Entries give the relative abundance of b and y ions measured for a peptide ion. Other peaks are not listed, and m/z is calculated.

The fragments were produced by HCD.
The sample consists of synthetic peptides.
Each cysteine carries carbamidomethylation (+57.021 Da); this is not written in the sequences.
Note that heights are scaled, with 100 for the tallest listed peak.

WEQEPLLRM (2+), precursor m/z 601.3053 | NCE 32
[306.159,10] y(2),
[315.194,8] y(5)^2,
[316.129,20] b(2),
[419.243,7] y(3),
[444.188,8] b(3),
[532.328,5] y(4),
[573.230,3] b(4),
[629.380,100] y(5),
[758.423,28] y(6),
[886.482,69] y(7),
[1015.524,36] y(8)

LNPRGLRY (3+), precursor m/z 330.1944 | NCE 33
[182.081,21] y(1),
[228.134,8] b(2),
[332.698,4] y(5)^2,
[338.182,13] y(2),
[381.224,100] y(6)^2,
[438.246,55] y(7)^2,
[451.266,6] y(3),
[508.288,44] y(4),
[538.310,7] b(5)

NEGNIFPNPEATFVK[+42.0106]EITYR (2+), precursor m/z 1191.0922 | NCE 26
[175.119,6] y(1),
[244.093,14] b(2),
[301.114,9] b(3),
[338.182,6] y(2),
[415.157,44] b(4),
[439.230,18] y(3),
[528.241,58] b(5),
[552.314,10] y(4),
[675.310,41] b(6),
[681.357,13] y(5),
[748.393,11] y(12)^2,
[772.362,2] b(7),
[851.462,17] y(6),
[853.941,24] y(14)^2,
[886.405,9] b(8),
[927.475,42] y(15)^2,
[950.531,9] y(7),
[1097.599,11] y(8),
[1112.501,3] b(10),
[1183.538,4] b(11),
[1198.647,16] y(9),
[1269.684,14] y(10),
[1398.726,3] y(11),
[1495.779,51] y(12),
[1530.722,2] b(14),
[1609.822,8] y(13),
[1706.875,100] y(14),
[1853.943,19] y(15)

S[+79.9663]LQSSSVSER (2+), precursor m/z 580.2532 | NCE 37
[175.119,32] y(1),
[304.162,7] y(2),
[391.194,21] y(3),
[490.262,13] y(4),
[577.294,16] y(5),
[664.326,29] y(6),
[751.358,100] y(7),
[879.417,23] y(8)

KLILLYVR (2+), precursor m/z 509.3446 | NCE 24
[175.119,6] y(1),
[242.186,20] b(2),
[274.187,2] y(2),
[355.270,20] b(3),
[437.251,17] y(3),
[468.354,11] b(4),
[550.335,31] y(4),
[581.438,8] b(5),
[663.419,56] y(5),
[744.502,2] b(6),
[776.503,100] y(6),
[843.570,3] b(7),
[889.587,65] y(7)

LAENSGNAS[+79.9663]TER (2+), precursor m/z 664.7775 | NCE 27
[175.119,14] y(1),
[185.128,100] b(2),
[304.162,8] y(2),
[314.171,40] b(3),
[405.209,16] y(3),
[428.214,23] b(4),
[451.174,4] y(8)^2,
[508.196,11] y(9)^2,
[572.208,32] y(4),
[572.717,37] y(10)^2,
[608.236,23] y(11)^2,
[643.245,20] y(5),
[686.310,6] b(7),
[757.288,21] y(6),
[814.309,81] y(7),
[901.341,70] y(8),
[1015.384,73] y(9),
[1144.427,32] y(10),
[1215.464,14] y(11)

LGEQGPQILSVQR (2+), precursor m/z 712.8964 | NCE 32
[171.113,16] b(2),
[175.119,14] y(1),
[300.155,19] b(3),
[303.178,17] y(2),
[402.246,11] y(3),
[428.214,8] b(4),
[470.782,14] y(8)^2,
[485.235,6] b(5),
[489.278,54] y(4),
[499.293,2] y(9)^2,
[563.322,6] y(10)^2,
[602.362,64] y(5),
[710.347,4] b(7),
[715.446,28] y(6),
[823.431,4] b(8),
[843.505,7] y(7),
[936.515,2] b(9),
[940.557,69] y(8),
[997.579,100] y(9),
[1125.637,13] y(10),
[1254.680,2] y(11),
[1311.702,4] y(12)